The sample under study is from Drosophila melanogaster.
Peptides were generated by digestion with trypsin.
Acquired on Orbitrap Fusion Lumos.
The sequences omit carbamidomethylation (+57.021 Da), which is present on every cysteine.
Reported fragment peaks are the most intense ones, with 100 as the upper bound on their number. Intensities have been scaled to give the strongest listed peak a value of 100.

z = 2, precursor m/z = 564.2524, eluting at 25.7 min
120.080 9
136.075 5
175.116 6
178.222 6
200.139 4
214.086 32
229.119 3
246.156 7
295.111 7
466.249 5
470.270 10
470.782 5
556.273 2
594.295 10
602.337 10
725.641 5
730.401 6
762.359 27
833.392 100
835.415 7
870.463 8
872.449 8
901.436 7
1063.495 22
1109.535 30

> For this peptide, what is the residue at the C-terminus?
R = arginine.

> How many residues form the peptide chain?
It contains 9 residues.

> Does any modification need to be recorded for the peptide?
Yes, as follows: oxidation on M2.

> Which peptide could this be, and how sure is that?
FM(ox)ACNLEAR
Certainty: 99%

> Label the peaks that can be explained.
m/z 120.08: imm. F
m/z 175.12: y1
m/z 246.16: y2
m/z 295.11: b2
m/z 470.27: y4-18
m/z 762.36: y6
m/z 833.39: y7

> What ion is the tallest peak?
Peak at m/z 833.392, assigned y7: the last 7 residues (ACNLEAR), charge 1+.

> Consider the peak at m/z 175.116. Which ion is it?
Identity of m/z 175.116: y1 - the last residue (R), charge 1+.

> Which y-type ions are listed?
y1, y2, y6 and y7.